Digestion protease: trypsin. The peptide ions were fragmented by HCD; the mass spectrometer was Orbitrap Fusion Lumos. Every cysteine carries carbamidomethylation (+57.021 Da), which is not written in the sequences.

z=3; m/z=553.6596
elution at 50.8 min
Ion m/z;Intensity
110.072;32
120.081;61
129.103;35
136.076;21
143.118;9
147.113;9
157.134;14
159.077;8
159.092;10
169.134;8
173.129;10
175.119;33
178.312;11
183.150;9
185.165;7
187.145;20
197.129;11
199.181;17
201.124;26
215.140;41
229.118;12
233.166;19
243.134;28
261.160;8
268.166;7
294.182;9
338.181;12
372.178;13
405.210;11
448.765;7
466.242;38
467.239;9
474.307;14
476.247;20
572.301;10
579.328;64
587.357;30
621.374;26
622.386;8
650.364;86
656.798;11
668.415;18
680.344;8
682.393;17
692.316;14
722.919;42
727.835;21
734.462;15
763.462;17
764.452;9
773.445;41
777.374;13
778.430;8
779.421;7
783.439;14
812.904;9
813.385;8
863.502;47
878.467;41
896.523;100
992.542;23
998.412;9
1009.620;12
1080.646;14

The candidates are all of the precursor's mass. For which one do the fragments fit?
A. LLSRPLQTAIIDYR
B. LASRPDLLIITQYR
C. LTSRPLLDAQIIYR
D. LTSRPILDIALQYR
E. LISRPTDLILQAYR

LTSRPILDIALQYR, choice D. The matched b and y ions number 3 for A, 4 for B, 9 for C, 13 for D and 9 for E.

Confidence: 99%
Fragment assignments: imm Y 136.076 | y1 175.119 | a2 187.145 | b2-H2O 197.129 | int LD-CO 201.124 | b2 215.140 | int LD 229.118 | y2 338.181 | b8++ 448.765 | y3 466.242 | y4 579.328 | y5 650.364 | b6 668.415 | y12++ 722.919 | y13++ 773.445 | y7 878.467 | b8 896.523 | b10 1080.646